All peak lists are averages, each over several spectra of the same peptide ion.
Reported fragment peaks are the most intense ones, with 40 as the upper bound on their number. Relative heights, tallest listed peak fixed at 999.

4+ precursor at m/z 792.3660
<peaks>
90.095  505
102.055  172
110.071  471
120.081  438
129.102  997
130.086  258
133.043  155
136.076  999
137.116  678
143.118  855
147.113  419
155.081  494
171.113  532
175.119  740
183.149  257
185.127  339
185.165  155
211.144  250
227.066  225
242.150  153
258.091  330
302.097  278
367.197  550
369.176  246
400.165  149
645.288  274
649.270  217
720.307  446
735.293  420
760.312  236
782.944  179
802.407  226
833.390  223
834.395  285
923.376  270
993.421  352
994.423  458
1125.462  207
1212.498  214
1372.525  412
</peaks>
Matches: {"IGIEDGIVEFHRNNETTSCKYDYDGYK": "weak"}
Fragment ions:
- imm. Y, 136.076
- y1-H2O, 129.102
- a2, 143.118
- y3, 367.197
- b2, 171.113
- imm. H, 110.071
- imm. F, 120.081
- y1, 147.113
- internal-EDG, 302.097
- y5, 645.288
- y7, 923.376
- y1-NH3, 130.086
- y6, 760.312
- imm. E, 102.055

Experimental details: Source organism: Escherichia coli. Dissociation method: HCD.